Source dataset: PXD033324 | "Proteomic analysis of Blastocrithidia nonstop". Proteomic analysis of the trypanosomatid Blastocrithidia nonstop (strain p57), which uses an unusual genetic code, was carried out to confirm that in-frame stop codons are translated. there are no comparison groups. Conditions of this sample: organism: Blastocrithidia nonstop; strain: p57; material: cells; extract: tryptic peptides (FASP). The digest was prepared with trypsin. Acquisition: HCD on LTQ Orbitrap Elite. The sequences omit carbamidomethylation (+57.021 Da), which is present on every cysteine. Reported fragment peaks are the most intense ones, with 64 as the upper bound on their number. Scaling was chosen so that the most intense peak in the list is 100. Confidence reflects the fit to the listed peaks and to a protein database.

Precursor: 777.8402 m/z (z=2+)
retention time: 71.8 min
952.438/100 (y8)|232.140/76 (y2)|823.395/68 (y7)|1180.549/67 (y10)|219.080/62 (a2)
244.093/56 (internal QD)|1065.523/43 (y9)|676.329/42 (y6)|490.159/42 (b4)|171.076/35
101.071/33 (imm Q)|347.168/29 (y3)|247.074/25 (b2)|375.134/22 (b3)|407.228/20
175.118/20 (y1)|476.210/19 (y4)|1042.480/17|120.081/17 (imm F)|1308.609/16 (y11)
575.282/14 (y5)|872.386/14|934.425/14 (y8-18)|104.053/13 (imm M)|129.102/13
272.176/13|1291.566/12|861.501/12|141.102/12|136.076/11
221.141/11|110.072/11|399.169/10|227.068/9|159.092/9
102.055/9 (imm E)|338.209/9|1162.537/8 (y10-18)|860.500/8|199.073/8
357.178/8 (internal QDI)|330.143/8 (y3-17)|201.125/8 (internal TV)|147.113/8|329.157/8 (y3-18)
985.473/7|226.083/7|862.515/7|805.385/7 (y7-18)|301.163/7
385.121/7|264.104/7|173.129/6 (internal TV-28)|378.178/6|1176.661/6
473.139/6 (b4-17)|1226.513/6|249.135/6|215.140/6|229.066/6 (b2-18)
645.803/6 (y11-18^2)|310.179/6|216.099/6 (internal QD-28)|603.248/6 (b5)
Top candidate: DMQDIEFTVEDGR
Reliability: 0.99
Next best: n/a
Chemical formula: C64H99N17O26S
Monoisotopic mass: 1553.6668 Da
Matched intensity: 73%
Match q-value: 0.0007
Stretches of unproven order: D1-M2